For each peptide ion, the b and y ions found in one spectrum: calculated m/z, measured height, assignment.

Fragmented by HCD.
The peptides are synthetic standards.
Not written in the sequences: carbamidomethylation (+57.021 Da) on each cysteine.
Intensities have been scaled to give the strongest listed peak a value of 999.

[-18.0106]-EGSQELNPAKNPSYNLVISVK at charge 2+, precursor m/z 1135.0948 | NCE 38
    {147.113, 220} y1+
    {246.181, 110} y2+
    {256.093, 80} b3+
    {333.213, 300} y3+
    {384.151, 599} b4+
    {446.297, 210} y4+
    {513.194, 999} b5+
    {518.757, 20} b10++
    {545.366, 90} y5+
    {626.278, 200} b6+
    {658.450, 50} y6+
    {740.321, 80} b7+
    {772.493, 40} y7+
    {837.374, 50} b8+
    {862.916, 40} b16++
    {935.556, 30} y8+
    {1036.506, 20} b10+
    {1119.641, 180} y10+
    {1150.549, 160} b11+
    {1233.684, 60} y11+
    {1334.634, 30} b13+
    {1529.869, 80} y14+
    {1611.740, 30} b15+

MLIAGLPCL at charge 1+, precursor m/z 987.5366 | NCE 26
    {245.132, 30} b2+
    {292.133, 40} y2+
    {358.216, 30} b3+
    {389.185, 999} y3+
    {429.253, 20} b4+
    {486.274, 410} b5+
    {502.269, 60} y4+
    {559.291, 30} y5+
    {599.359, 210} b6+
    {630.328, 60} y6+
    {696.411, 10} b7+
    {743.412, 30} y7+
    {856.442, 30} b8+

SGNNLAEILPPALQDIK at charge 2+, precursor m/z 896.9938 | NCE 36
    {145.061, 20} b2+
    {147.113, 30} y1+
    {259.104, 50} b3+
    {260.197, 60} y2+
    {373.147, 130} b4+
    {375.224, 30} y3+
    {486.231, 140} b5+
    {503.282, 90} y4+
    {557.268, 40} b6+
    {616.366, 110} y5+
    {686.310, 50} b7+
    {687.404, 30} y6+
    {784.456, 160} y7+
    {799.394, 30} b8+
    {881.509, 999} y8+
    {994.593, 130} y9+
    {1107.677, 30} y10+
    {1236.720, 20} y11+
    {1307.757, 30} y12+

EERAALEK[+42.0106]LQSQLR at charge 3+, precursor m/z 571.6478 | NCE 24
    {175.119, 90} y1+
    {252.150, 10} y4++
    {259.092, 10} b2+
    {288.203, 90} y2+
    {316.180, 90} y5++
    {372.722, 100} y6++
    {415.194, 10} b3+
    {416.262, 90} y3+
    {457.775, 130} y7++
    {485.254, 849} b8++
    {503.294, 779} y4+
    {522.296, 30} y8++
    {541.796, 200} b9++
    {557.268, 80} b5+
    {578.838, 10} y9++
    {605.825, 90} b10++
    {631.352, 999} y5+
    {649.341, 50} b11++
    {670.352, 180} b6+
    {727.926, 10} y12++
    {744.436, 529} y6+
    {769.912, 20} b13++
    {799.394, 270} b7+
    {914.542, 90} y7+
    {969.500, 509} b8+
    {1043.584, 20} y8+
    {1082.584, 170} b9+

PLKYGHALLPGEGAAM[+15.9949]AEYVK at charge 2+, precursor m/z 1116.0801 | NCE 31
    {147.113, 50} y1+
    {211.144, 60} b2+
    {246.181, 70} y2+
    {339.239, 100} b3+
    {409.245, 130} y3+
    {502.302, 120} b4+
    {538.287, 60} y4+
    {559.324, 40} b5+
    {609.324, 100} y5+
    {696.383, 210} b6+
    {702.885, 30} b14++
    {738.404, 80} b15++
    {756.360, 40} y6+
    {767.420, 290} b7+
    {811.922, 70} b16++
    {827.397, 50} y7+
    {836.922, 20} y16++
    {847.440, 60} b17++
    {880.504, 390} b8+
    {911.961, 130} b18++
    {946.964, 40} y18++
    {955.455, 70} y9+
    {993.588, 999} b9+
    {1011.012, 130} y19++
    {1043.027, 130} b20++
    {1067.554, 40} y20++
    {1141.519, 40} y11+
    {1147.662, 30} b11+
    {1238.572, 749} y12+
    {1276.705, 60} b12+
    {1351.656, 160} y13+
    {1404.763, 60} b14+
    {1464.740, 120} y14+
    {1475.801, 40} b15+
    {1535.777, 80} y15+
    {1622.836, 20} b16+
    {1672.836, 40} y16+
    {1729.858, 50} y17+

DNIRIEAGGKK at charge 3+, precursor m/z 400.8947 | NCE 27
    {147.113, 110} y1+
    {195.129, 60} y4++
    {230.077, 280} b2+
    {230.648, 190} y5++
    {250.135, 80} b4++
    {275.208, 30} y2+
    {332.229, 70} y3+
    {371.198, 30} b6++
    {389.251, 380} y4+
    {429.761, 500} y8++
    {460.288, 529} y5+
    {486.303, 999} y9++
    {499.262, 190} b4+
    {543.325, 180} y10++
    {589.330, 170} y6+
    {612.346, 100} b5+
    {702.414, 90} y7+
    {741.389, 130} b6+